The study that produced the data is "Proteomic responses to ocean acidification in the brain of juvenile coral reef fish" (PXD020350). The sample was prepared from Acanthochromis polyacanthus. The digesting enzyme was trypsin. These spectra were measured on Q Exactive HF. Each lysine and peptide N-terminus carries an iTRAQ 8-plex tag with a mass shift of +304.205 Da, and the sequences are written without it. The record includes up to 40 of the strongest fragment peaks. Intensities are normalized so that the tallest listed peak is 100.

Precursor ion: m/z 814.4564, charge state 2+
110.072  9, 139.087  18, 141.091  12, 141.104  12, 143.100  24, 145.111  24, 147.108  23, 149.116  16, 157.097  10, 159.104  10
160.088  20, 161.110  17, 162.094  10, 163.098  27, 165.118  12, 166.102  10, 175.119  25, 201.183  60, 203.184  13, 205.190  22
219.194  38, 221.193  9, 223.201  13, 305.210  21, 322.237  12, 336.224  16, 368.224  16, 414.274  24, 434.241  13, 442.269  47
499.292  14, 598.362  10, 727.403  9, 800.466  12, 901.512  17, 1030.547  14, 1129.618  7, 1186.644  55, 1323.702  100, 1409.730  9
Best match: HGVETGPIVASTR - firm, 99%
Modified residues: only the fixed ones
Elemental formula: C63[13C]7H118N21[15N]O22
Precursor error: -0.8 ppm
Share of listed intensity explained: 34%
Backbone bonds with an ion: 7 of 12
From protein: Thymopoietin b (A0A3Q1GGP7)
Protein's organism: Acanthochromis polyacanthus
Measured neutral mass: 1626.898 Da
Residues whose order the peaks leave open: G6-V9, A10-T12
Ions assigned: [(110.072, "immonium H"), (175.119, "y1"), (305.210, "whole tag"), (414.274, "a1"), (434.241, "y4"), (442.269, "b1"), (499.292, "b2"), (598.362, "b3"), (727.403, "b4"), (800.466, "y8"), (901.512, "y9"), (1030.547, "y10"), (1129.618, "y11"), (1186.644, "y12")]